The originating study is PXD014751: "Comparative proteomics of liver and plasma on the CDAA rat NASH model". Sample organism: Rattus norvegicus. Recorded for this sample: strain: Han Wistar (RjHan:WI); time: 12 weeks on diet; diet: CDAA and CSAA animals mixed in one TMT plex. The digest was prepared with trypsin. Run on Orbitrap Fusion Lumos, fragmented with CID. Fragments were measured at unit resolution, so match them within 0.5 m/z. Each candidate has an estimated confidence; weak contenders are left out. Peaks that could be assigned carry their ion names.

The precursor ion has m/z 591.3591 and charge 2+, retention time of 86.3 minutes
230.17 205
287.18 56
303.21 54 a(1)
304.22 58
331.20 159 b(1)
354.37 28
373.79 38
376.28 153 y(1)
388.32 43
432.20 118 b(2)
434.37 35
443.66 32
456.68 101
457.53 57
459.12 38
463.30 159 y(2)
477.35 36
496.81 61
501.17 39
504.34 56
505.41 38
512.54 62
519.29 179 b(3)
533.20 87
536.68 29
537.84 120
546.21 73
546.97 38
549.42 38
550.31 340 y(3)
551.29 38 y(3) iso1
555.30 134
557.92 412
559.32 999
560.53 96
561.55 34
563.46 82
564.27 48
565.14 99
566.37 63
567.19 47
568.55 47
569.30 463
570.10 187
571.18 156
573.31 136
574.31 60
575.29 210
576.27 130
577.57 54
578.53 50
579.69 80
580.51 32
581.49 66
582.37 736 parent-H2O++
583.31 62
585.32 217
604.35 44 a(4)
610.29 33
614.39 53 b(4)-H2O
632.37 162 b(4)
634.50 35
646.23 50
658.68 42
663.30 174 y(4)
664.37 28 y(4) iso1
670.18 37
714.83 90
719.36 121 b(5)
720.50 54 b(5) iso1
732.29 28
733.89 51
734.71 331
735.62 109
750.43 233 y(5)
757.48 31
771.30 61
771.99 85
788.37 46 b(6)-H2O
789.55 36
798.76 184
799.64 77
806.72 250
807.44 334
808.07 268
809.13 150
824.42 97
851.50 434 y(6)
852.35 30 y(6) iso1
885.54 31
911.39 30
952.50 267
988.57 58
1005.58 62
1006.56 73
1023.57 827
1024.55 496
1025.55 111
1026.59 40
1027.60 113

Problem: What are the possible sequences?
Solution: (tmt)-TTSLSSK(tmt), confident, 98%

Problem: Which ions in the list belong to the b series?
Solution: b1, b2, b3, b4 and b5.

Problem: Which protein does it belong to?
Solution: Exocyst complex component 5 (Exoc5, P97878), residues 314 to 320.